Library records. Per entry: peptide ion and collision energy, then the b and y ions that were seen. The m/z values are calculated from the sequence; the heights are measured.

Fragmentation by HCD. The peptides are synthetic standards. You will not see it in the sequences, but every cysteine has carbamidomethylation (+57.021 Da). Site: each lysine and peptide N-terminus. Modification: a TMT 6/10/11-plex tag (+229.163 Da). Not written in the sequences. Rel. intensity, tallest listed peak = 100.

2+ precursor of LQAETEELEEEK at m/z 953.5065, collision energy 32
MZ=343.254|INT=100 <b1+>,
MZ=376.276|INT=88 <y1+>,
MZ=471.313|INT=88 <b2+>,
MZ=505.318|INT=59 <y2+>,
MZ=542.350|INT=42 <b3+>,
MZ=634.361|INT=60 <y3+>,
MZ=671.393|INT=66 <b4+>,
MZ=763.404|INT=39 <y4+>,
MZ=772.440|INT=25 <b5+>,
MZ=782.383|INT=1 <y11++>,
MZ=876.488|INT=42 <y5+>,
MZ=901.483|INT=37 <b6+>,
MZ=1005.530|INT=30 <y6+>,
MZ=1030.525|INT=50 <b7+>,
MZ=1134.573|INT=20 <y7+>,
MZ=1143.609|INT=25 <b8+>,
MZ=1235.620|INT=38 <y8+>,
MZ=1272.652|INT=30 <b9+>,
MZ=1364.663|INT=22 <y9+>,
MZ=1401.695|INT=22 <b10+>,
MZ=1435.700|INT=32 <y10+>,
MZ=1530.737|INT=19 <b11+>,
MZ=1563.759|INT=26 <y11+>

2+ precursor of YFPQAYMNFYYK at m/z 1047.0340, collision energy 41
MZ=376.276|INT=36 <y1+>,
MZ=393.234|INT=100 <b1+>,
MZ=539.339|INT=28 <y2+>,
MZ=540.302|INT=50 <b2+>,
MZ=702.402|INT=26 <y3+>,
MZ=765.413|INT=25 <b4+>,
MZ=836.450|INT=27 <b5+>,
MZ=849.471|INT=16 <y4+>,
MZ=963.514|INT=14 <y5+>,
MZ=999.514|INT=12 <b6+>,
MZ=1094.554|INT=11 <y6+>,
MZ=1130.554|INT=5 <b7+>,
MZ=1244.597|INT=8 <b8+>,
MZ=1257.618|INT=5 <y7+>,
MZ=1328.655|INT=5 <y8+>,
MZ=1391.666|INT=4 <b9+>,
MZ=1553.766|INT=6 <y10+>

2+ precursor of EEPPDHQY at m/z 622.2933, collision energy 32
MZ=182.081|INT=5 <y1+>,
MZ=310.140|INT=10 <y2+>,
MZ=359.213|INT=8 <b1+>,
MZ=447.199|INT=11 <y3+>,
MZ=467.727|INT=43 <b6++>,
MZ=488.255|INT=38 <b2+>,
MZ=531.756|INT=69 <b7++>,
MZ=585.308|INT=9 <b3+>,
MZ=756.331|INT=11 <y6+>,
MZ=797.388|INT=100 <b5+>,
MZ=934.447|INT=41 <b6+>

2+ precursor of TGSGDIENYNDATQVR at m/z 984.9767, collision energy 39
MZ=175.119|INT=61 <y1+>,
MZ=274.187|INT=10 <y2+>,
MZ=331.218|INT=32 <b1+>,
MZ=388.239|INT=14 <b2+>,
MZ=402.246|INT=6 <y3+>,
MZ=475.271|INT=11 <b3+>,
MZ=503.294|INT=5 <y4+>,
MZ=532.293|INT=5 <b4+>,
MZ=574.331|INT=100 <y5+>,
MZ=647.320|INT=96 <b5+>,
MZ=689.358|INT=6 <y6+>,
MZ=760.404|INT=23 <b6+>,
MZ=803.401|INT=6 <y7+>,
MZ=889.446|INT=23 <b7+>,
MZ=1003.489|INT=16 <b8+>,
MZ=1080.507|INT=8 <y9+>,
MZ=1280.596|INT=5 <b10+>,
MZ=1322.634|INT=11 <y11+>

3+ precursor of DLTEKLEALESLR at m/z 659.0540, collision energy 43
MZ=175.119|INT=100 <y1+>,
MZ=288.203|INT=10 <y2+>,
MZ=345.197|INT=65 <b1+>,
MZ=375.235|INT=46 <y3+>,
MZ=458.281|INT=17 <b2+>,
MZ=504.278|INT=6 <y4+>,
MZ=523.318|INT=28 <b5++>,
MZ=559.329|INT=10 <b3+>,
MZ=579.860|INT=17 <b6++>,
MZ=617.362|INT=6 <y5+>,
MZ=644.382|INT=60 <b7++>,
MZ=679.900|INT=43 <b8++>,
MZ=688.399|INT=30 <y6+>,
MZ=708.917|INT=4 <y10++>,
MZ=736.442|INT=17 <b9++>,
MZ=759.440|INT=6 <y11++>,
MZ=800.964|INT=18 <b10++>,
MZ=815.982|INT=18 <y12++>,
MZ=817.441|INT=9 <y7+>,
MZ=844.480|INT=8 <b11++>,
MZ=901.022|INT=9 <b12++>,
MZ=930.525|INT=8 <y8+>

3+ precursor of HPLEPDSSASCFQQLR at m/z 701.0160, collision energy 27
MZ=175.119|INT=21 <y1+>,
MZ=232.645|INT=1 <b2++>,
MZ=288.203|INT=11 <y2+>,
MZ=289.187|INT=11 <b3++>,
MZ=353.708|INT=52 <b4++>,
MZ=367.229|INT=53 <b1+>,
MZ=402.234|INT=6 <b5++>,
MZ=416.262|INT=15 <y3+>,
MZ=426.213|INT=10 <y6++>,
MZ=459.748|INT=17 <b6++>,
MZ=464.282|INT=3 <b2+>,
MZ=469.729|INT=7 <y7++>,
MZ=503.264|INT=16 <b7++>,
MZ=505.248|INT=3 <y8++>,
MZ=544.320|INT=20 <y4+>,
MZ=546.780|INT=10 <b8++>,
MZ=577.366|INT=23 <b3+>,
MZ=582.298|INT=9 <b9++>,
MZ=625.814|INT=4 <b10++>,
MZ=691.389|INT=29 <y5+>,
MZ=698.320|INT=43 <y12++>,
MZ=705.830|INT=3 <b11++>,
MZ=706.409|INT=100 <b4+>,
MZ=779.364|INT=3 <b12++>,
MZ=843.393|INT=3 <b13++>,
MZ=851.419|INT=35 <y6+>,
MZ=907.422|INT=3 <b14++>,
MZ=918.488|INT=8 <b6+>,
MZ=938.451|INT=68 <y7+>,
MZ=1005.520|INT=4 <b7+>,
MZ=1009.488|INT=31 <y8+>,
MZ=1092.552|INT=3 <b8+>,
MZ=1096.520|INT=18 <y9+>,
MZ=1163.589|INT=5 <b9+>,
MZ=1183.552|INT=17 <y10+>,
MZ=1298.579|INT=8 <y11+>,
MZ=1395.632|INT=22 <y12+>

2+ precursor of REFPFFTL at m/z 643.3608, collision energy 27
MZ=132.102|INT=4 <y1+>,
MZ=233.150|INT=35 <y2+>,
MZ=380.218|INT=8 <y3+>,
MZ=386.271|INT=4 <b1+>,
MZ=453.755|INT=19 <b5++>,
MZ=515.314|INT=12 <b2+>,
MZ=527.286|INT=63 <y4+>,
MZ=577.813|INT=100 <b7++>,
MZ=624.339|INT=10 <y5+>,
MZ=662.382|INT=13 <b3+>,
MZ=771.408|INT=8 <y6+>,
MZ=906.503|INT=11 <b5+>,
MZ=1053.572|INT=20 <b6+>

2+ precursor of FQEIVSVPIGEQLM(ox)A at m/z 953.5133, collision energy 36
MZ=237.090|INT=47 <y2+>,
MZ=350.174|INT=25 <y3+>,
MZ=377.239|INT=13 <b1+>,
MZ=478.233|INT=4 <y4+>,
MZ=505.297|INT=19 <b2+>,
MZ=634.340|INT=75 <b3+>,
MZ=664.297|INT=2 <y6+>,
MZ=747.424|INT=79 <b4+>,
MZ=846.492|INT=79 <b5+>,
MZ=874.434|INT=16 <y8+>,
MZ=933.524|INT=100 <b6+>,
MZ=1032.593|INT=45 <b7+>,
MZ=1129.646|INT=3 <b8+>,
MZ=1242.729|INT=7 <b9+>,
MZ=1299.751|INT=1 <b10+>,
MZ=1428.794|INT=3 <b11+>,
MZ=1556.852|INT=1 <b12+>

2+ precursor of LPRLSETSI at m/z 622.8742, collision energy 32
MZ=132.102|INT=12 <y1+>,
MZ=219.134|INT=42 <y2+>,
MZ=320.182|INT=10 <y3+>,
MZ=343.254|INT=100 <b1+>,
MZ=355.250|INT=6 <b4++>,
MZ=398.766|INT=8 <b5++>,
MZ=440.307|INT=2 <b2+>,
MZ=449.224|INT=2 <y4+>,
MZ=463.287|INT=53 <b6++>,
MZ=513.811|INT=34 <b7++>,
MZ=557.327|INT=57 <b8++>,
MZ=902.494|INT=65 <y8+>,
MZ=925.567|INT=7 <b6+>,
MZ=1026.615|INT=4 <b7+>,
MZ=1113.646|INT=4 <b8+>

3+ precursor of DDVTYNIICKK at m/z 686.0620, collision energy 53
MZ=345.197|INT=29 <b1+>,
MZ=376.276|INT=13 <y1+>,
MZ=460.224|INT=100 <b2+>,
MZ=559.292|INT=19 <b3+>,
MZ=660.340|INT=16 <b4+>,
MZ=823.404|INT=5 <b5+>,
MZ=937.446|INT=8 <b6+>

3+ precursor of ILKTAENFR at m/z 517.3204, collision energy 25
MZ=175.119|INT=60 <y1+>,
MZ=322.187|INT=4 <y2+>,
MZ=343.254|INT=28 <b1+>,
MZ=407.302|INT=28 <b3++>,
MZ=436.230|INT=37 <y3+>,
MZ=456.338|INT=7 <b2+>,
MZ=457.826|INT=21 <b4++>,
MZ=493.344|INT=31 <b5++>,
MZ=547.811|INT=19 <y7++>,
MZ=557.865|INT=100 <b6++>,
MZ=565.273|INT=5 <y4+>,
MZ=604.353|INT=67 <y8++>,
MZ=614.887|INT=82 <b7++>,
MZ=636.310|INT=7 <y5+>,
MZ=688.421|INT=80 <b8++>,
MZ=737.358|INT=13 <y6+>